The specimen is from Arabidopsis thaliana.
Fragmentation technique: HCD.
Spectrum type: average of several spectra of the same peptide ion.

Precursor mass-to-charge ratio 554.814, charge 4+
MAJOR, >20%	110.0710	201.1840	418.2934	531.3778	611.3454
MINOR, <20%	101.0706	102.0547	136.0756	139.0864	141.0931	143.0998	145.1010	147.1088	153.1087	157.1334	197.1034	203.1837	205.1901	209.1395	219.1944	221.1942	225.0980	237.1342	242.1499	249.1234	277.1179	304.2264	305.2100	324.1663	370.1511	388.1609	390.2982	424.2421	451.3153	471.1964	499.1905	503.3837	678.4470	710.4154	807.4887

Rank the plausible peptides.
[iTRAQ8plex]-LLFEALQYSHVC[Carbamidomethyl]K[iTRAQ8plex] [99%]

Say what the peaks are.
418.2934 is b1, 531.3778 is b2, 110.0710 is imm H, 611.3454 is y2, 225.0980 is int SH, 277.1179 is int FE, 710.4154 is y3, 678.4470 is b3, 102.0547 is imm E, 451.3153 is y1, 390.2982 is a1, 807.4887 is b4, 305.2100 is intact tag, 249.1234 is int FE-CO, 209.1395 is int HV-CO, 242.1499 is int LQ, 503.3837 is a2, 136.0756 is imm Y, 388.1609 is int YSH, 101.0706 is imm Q, 424.2421 is y4++, 237.1342 is int HV, 197.1034 is int SH-CO, 324.1663 is int SHV, 370.1511 is int YSH-H2O

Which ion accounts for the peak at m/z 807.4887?
mz=807.4887; ion=b4; description=the first 4 residues (LLFE), charge 1+

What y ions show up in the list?
y1, y2, y3 and y4.

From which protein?
Sedoheptulose-1,7-bisphosphatase, chloroplastic (At3g55800, P46283), residues 139 to 151.